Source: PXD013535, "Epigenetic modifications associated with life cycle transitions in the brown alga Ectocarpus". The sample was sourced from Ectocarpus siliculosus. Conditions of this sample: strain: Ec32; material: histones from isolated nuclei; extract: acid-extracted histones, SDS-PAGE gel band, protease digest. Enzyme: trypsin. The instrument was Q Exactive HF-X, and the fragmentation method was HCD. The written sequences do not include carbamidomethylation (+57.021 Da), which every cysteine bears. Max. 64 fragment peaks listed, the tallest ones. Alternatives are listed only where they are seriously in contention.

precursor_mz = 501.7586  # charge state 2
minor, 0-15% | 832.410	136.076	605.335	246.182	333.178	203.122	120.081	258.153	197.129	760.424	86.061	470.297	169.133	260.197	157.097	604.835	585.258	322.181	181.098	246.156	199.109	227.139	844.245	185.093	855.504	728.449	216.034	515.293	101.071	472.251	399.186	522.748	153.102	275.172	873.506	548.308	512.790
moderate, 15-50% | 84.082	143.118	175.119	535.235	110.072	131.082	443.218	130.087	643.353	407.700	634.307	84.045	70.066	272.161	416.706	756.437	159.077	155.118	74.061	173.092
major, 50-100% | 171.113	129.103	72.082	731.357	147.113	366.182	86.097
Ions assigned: {"147.11": "y1", "333.18": "y3", "535.24": "y5", "634.31": "y6", "731.36": "y7", "366.18": "y7^2", "832.41": "y8", "416.71": "y8^2", "171.11": "b2", "272.16": "b3", "129.10": "y1-H2O", "130.09": "y1-NH3", "407.70": "y8-H2O^2", "443.22": "y9-H2O^2", "153.10": "b2-H2O", "143.12": "a2", "169.13": "PV-CO internal", "173.09": "AT internal", "181.10": "TP-H2O internal", "197.13": "PV internal", "199.11": "TP internal", "399.19": "PVSD internal", "70.07": "imm. P", "72.08": "imm. V", "74.06": "imm. T", "84.08": "imm. K-NH3"}
Candidate: VATPVSDADK
Assignment confidence: very high
Precursor error: -0.3 ppm
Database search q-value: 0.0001
Protein: Eukaryotic elongation factor-1 B gamma (EEF1Bgamma, D7G6C4)
Protein positions: 386-395
Species: Ectocarpus siliculosus
Neutral mass: 1001.503 Da